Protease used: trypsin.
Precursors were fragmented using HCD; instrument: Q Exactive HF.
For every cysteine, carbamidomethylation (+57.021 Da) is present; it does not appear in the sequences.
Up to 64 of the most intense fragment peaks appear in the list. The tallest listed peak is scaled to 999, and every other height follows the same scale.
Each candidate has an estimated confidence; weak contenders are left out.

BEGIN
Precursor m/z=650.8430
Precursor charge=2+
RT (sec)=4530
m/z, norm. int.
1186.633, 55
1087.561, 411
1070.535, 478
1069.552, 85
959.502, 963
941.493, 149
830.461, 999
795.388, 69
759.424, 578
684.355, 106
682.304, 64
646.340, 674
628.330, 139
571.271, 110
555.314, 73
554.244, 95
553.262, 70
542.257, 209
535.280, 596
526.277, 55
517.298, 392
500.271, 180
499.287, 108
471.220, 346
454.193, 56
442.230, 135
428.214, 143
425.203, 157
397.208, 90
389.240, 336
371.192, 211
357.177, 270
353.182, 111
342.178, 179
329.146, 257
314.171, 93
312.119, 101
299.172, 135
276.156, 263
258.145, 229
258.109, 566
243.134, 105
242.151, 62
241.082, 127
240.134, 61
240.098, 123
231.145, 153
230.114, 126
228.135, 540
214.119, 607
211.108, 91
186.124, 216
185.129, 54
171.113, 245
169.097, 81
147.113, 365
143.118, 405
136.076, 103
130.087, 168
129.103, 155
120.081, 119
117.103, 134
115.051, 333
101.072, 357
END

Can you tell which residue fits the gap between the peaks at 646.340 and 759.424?
The gap comes to 113.084. The residue that fits is leucine or isoleucine (L/I), residue mass 113.084.

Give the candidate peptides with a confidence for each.
(carb)-AVQEALEQLEK
Confidence: 90%
Next best: -

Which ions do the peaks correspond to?
101.072 is imm Q, 115.051 is b1, 129.103 is y1-H2O, 130.087 is y1-NH3, 147.113 is y1, 185.129 is internal-AL, 186.124 is a2, 214.119 is b2, 228.135 is internal-VQ, 230.114 is internal-QE-CO, 240.098 is internal-QE-H2O, 242.151 is internal-QL, 243.134 is internal-LE, 258.109 is internal-QE, 258.145 is y2-H2O, 276.156 is y2, 314.171 is internal-EAL, 329.146 is internal-QEA, 342.178 is b3, 353.182 is internal-LEQ-H2O, 357.177 is internal-VQE, 371.192 is internal-LEQ, 389.240 is y3, 428.214 is internal-VQEA, 442.230 is internal-QEAL, 454.193 is b4-NH3, 471.220 is b4, 499.287 is y4-H2O, 500.271 is y4-NH3, 517.298 is y4, 535.280 is y9-H2O++, 542.257 is b5, 628.330 is y5-H2O, 646.340 is y5, 759.424 is y6, 830.461 is y7, 941.493 is y8-H2O, 959.502 is y8, 1069.552 is y9-H2O, 1070.535 is y9-NH3, 1087.561 is y9, 1186.633 is y10

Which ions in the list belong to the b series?
b1, b2, b3, b4 and b5.

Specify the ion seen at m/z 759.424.
The peak at m/z 759.424 is the ion y6, which here means the last 6 residues (LEQLEK), charge 1+.